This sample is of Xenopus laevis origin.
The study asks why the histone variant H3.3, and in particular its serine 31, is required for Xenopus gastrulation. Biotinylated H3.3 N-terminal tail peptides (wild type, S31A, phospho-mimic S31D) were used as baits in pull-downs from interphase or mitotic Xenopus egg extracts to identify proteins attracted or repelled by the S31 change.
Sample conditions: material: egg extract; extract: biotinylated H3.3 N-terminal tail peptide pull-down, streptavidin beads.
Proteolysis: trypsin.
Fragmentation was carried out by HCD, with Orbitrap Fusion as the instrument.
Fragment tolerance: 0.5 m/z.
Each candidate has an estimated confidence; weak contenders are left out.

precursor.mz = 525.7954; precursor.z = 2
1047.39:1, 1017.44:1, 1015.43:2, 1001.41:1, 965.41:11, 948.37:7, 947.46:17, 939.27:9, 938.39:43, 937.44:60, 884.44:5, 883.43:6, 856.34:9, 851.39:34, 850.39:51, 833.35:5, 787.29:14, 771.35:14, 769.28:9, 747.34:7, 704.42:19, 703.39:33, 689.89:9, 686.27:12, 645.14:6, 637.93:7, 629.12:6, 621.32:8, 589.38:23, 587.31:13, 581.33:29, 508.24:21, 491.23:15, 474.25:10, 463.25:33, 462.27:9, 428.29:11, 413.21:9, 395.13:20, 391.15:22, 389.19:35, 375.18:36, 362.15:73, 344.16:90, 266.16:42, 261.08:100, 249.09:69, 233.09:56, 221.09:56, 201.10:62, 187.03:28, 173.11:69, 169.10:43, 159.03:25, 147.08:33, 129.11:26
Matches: {"LSFNSLLEK": 0.99}
Chemical formula: C48H79N11O15 | Calculated mass: 1049.5757 Da | Error: +0.5 ppm | Explained intensity: 36% | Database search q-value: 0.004 | From protein: Pre-mRNA-processing factor 40 homolog A (prpf40a.L, A0A8J1LU25) | Taxon: Xenopus laevis | Neutral mass: 1049.576 Da | Residues the ladder does not order: S5-L6, L7-E8
Peak identities: 147.08: y1 +K; 389.19: y3 +LE; 589.38: y5 +SL; 703.39: y6 +N; 850.39: y7 +F; 937.44: y8 +S; 201.10: b2 +LS; 462.27: b4 +FN; 129.11: y1-H2O; 686.27: y6-NH3; 833.35: y7-NH3; 173.11: a2; 747.34: a7; 704.42: y6 isotope; 851.39: y7 isotope; 938.39: y8 isotope